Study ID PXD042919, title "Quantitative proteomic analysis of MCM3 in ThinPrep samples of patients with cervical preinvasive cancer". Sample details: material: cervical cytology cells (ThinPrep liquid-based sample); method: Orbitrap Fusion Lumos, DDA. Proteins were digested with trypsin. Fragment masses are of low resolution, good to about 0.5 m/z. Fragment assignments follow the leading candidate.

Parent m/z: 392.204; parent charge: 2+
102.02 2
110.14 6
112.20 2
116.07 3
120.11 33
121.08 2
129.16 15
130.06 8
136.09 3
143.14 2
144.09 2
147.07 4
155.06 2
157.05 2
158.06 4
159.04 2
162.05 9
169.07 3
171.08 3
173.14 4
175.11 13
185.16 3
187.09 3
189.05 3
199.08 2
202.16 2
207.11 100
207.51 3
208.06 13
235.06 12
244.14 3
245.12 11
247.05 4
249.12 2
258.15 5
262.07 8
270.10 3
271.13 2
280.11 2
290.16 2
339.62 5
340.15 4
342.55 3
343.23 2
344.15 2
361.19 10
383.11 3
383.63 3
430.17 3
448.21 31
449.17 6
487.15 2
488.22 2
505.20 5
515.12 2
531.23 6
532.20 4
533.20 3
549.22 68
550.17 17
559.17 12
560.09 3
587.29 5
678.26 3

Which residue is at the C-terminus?
Arginine, symbol R.

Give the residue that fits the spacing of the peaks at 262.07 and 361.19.
The peaks are 99.12 apart, matching valine (V) with residue mass 99.07.

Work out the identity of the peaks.
175.11 is y(1) +R, 262.07 is y(2) +S, 361.19 is y(3) +V, 448.21 is y(4) +S, 549.22 is y(5) +T, 235.06 is b(2) +SF, 157.05 is y(1)-H2O, 158.06 is y(1)-NH3, 244.14 is y(2)-H2O, 245.12 is y(2)-NH3, 344.15 is y(3)-NH3, 430.17 is y(4)-H2O, 531.23 is y(5)-H2O, 207.11 is a(2), 120.11 is imm(F), 449.17 is y(4) isotope, 550.17 is y(5) isotope

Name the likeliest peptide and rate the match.
SFTSVSR
Reliability: 99%
Next best: none

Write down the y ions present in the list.
y1, y2, y3, y4 and y5.